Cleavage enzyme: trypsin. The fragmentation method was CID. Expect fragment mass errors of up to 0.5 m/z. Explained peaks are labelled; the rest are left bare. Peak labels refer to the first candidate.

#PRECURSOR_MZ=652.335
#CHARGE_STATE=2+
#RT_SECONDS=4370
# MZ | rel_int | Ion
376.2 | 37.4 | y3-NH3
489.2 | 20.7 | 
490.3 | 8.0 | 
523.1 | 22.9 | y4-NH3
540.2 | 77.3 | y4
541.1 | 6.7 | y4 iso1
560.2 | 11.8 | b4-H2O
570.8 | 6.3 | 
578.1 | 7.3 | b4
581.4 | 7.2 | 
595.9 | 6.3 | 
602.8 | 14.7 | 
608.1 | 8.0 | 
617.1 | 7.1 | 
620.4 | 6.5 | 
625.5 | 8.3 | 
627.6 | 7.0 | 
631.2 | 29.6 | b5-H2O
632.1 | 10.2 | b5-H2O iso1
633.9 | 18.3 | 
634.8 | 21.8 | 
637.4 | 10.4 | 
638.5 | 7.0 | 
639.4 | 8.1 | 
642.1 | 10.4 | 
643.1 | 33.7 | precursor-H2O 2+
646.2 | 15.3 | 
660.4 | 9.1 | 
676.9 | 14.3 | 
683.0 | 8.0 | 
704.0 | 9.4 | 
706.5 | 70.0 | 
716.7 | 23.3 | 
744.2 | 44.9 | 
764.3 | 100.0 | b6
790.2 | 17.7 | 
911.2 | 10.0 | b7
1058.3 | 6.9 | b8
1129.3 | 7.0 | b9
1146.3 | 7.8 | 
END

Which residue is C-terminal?
Arginine [R].

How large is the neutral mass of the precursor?
Evaluating 2 × (m/z − 1.00728) gives 1302.655 Da.

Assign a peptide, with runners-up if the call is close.
(tmt)-SGGFADFFAR (98%)

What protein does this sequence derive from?
TBC1 domain family member 12 (Tbc1d12, Q6A039), residues 236 to 245.